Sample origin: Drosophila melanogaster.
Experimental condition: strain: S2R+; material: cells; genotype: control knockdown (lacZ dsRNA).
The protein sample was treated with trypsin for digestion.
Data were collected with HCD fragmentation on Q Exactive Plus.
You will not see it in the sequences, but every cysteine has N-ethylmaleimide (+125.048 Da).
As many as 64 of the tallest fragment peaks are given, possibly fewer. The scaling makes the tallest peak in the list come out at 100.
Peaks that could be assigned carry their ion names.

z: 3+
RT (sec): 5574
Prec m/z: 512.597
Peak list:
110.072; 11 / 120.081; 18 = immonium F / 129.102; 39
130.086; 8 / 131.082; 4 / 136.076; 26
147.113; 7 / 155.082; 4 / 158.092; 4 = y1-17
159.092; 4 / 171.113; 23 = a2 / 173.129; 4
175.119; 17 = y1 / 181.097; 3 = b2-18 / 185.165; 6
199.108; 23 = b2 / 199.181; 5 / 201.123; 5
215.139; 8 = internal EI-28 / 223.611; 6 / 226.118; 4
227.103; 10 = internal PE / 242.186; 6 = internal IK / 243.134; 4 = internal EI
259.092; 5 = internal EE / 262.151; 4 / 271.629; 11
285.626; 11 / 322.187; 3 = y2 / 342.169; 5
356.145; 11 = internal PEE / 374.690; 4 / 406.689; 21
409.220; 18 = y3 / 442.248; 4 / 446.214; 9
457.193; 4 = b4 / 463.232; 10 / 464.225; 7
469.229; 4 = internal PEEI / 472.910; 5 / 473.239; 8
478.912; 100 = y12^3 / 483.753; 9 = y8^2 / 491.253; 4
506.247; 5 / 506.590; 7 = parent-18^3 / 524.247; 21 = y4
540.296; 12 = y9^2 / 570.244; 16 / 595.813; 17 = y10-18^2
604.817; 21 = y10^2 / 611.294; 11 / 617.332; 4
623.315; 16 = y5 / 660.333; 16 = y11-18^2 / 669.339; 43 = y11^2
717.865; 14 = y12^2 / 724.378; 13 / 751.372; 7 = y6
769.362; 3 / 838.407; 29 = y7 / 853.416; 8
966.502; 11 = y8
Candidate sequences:
* TPEEIKSQVDSFR	0.99
Modifications: none
Formula: C66H106N18O24
Calculated monoisotopic mass: 1534.7627 Da
Cleavages seen: 12 of 12
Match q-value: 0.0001
Source protein: Serine-arginine repetitive matrix 2/3/4, isoform F (Srrm234, A8JNI2)
Position in protein: 82-94
Organism: Drosophila melanogaster
Stretches of unproven order: none